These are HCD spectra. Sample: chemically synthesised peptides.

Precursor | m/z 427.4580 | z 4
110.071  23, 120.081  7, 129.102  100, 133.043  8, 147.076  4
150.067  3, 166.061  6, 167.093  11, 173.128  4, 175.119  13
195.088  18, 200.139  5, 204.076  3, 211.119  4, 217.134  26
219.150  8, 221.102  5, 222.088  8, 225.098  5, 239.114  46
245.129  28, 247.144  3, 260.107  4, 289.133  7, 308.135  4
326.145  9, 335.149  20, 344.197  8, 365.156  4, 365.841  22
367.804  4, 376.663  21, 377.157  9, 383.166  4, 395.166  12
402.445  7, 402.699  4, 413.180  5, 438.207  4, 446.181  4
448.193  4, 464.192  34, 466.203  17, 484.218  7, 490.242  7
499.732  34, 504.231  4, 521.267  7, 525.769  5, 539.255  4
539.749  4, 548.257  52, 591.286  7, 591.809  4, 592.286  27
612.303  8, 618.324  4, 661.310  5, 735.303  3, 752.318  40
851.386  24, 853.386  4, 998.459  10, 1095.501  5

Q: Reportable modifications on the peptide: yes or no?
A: Yes. The peptide carries the following: carbamidomethylation on C10 and carbamidomethylation on C13.

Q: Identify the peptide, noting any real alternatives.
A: THSSAKPFVC(cam)KEC(cam)R
Probability: 99%

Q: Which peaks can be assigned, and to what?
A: 110.071 (imm. H); 120.081 (imm. F); 133.043 (imm. C(cam)); 175.119 (y1+); 200.139 (int AK); 211.119 (a2+); 217.134 (int PF-CO); 219.150 (int FV-CO); 221.102 (b2-H2O+); 225.098 (int HS); 239.114 (b2+); 245.129 (int PF); 247.144 (int FV); 260.107 (int VC(cam)); 289.133 (int C(cam)K); 308.135 (b3-H2O+); 326.145 (b3+); 335.149 (y2+); 344.197 (int PFV); 365.841 (y8+++); 376.663 (y5++); 383.166 (int HSSA); 395.166 (b4-H2O+); 413.180 (b4+); 446.181 (y3-H2O+); 464.192 (y3+); 466.203 (b5-H2O+); 484.218 (b5+); 490.242 (y12+++); 499.732 (y7++); 504.231 (int PFVC(cam)); 539.255 (y8-H2O++); 539.749 (y8-NH3++); 548.257 (y8++); 592.286 (y4+); 752.318 (y5+); 851.386 (y6+); 998.459 (y7+); 1095.501 (y8+)

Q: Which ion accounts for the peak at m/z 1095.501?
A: That's y8+ at m/z 1095.501, in other words the last 8 residues (PFVCKECR), charge 1+.

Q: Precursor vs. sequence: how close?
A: Calc. m/z 427.4580, error 0.0 ppm.